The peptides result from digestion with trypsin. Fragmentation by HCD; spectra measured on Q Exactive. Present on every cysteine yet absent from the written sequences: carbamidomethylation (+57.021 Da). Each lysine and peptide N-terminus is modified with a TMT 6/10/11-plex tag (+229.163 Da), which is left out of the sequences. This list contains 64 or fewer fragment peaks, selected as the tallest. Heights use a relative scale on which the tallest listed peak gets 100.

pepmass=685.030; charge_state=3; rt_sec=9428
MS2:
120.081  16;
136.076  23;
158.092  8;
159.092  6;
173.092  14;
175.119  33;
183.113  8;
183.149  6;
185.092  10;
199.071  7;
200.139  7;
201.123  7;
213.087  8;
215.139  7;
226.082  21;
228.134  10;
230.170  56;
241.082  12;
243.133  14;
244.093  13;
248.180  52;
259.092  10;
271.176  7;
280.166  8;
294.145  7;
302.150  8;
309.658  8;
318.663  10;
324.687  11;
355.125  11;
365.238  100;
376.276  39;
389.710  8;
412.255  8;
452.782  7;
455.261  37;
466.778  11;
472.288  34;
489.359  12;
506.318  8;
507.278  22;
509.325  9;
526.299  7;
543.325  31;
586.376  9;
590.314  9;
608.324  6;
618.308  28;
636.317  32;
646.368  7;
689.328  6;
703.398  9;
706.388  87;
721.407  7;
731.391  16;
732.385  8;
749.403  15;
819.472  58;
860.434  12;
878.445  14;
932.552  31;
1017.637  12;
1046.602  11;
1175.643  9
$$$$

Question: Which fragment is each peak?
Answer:
m/z 175.119: y1
m/z 472.288: y4
m/z 543.325: y5
m/z 706.388: y6
m/z 819.472: y7
m/z 932.552: y8
m/z 466.778: y8 2+
m/z 1046.602: y9
m/z 1175.643: y10
m/z 636.317: b3
m/z 749.403: b4
m/z 878.445: b5
m/z 158.092: y1-NH3
m/z 271.176: y2-NH3
m/z 455.261: y4-NH3
m/z 228.134: y4-NH3 2+
m/z 526.299: y5-NH3
m/z 618.308: b3-H2O
m/z 731.391: b4-H2O
m/z 860.434: b5-H2O
m/z 608.324: a3
m/z 721.407: a4
m/z 183.113: SL-H2O internal
m/z 185.092: PS internal
m/z 201.123: SL internal
m/z 215.139: LE-CO internal
m/z 226.082: EN-H2O internal
m/z 241.082: EE-H2O internal
m/z 243.133: LE internal
m/z 244.093: EN internal
m/z 259.092: EE internal
m/z 136.076: imm(Y)
m/z 230.170: cleaved tag

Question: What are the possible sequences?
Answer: ENYLEENLLYAPSLR
Conf.: very high, 99%

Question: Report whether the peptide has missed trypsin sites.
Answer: The peptide contains none.

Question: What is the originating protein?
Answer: ATP-dependent RNA helicase DHX30 (DHX30, Q7L2E3), residues 959 to 973.

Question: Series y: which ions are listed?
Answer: y1, y4, y5, y6, y7, y8, y9 and y10.

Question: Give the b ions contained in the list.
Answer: b3, b4 and b5.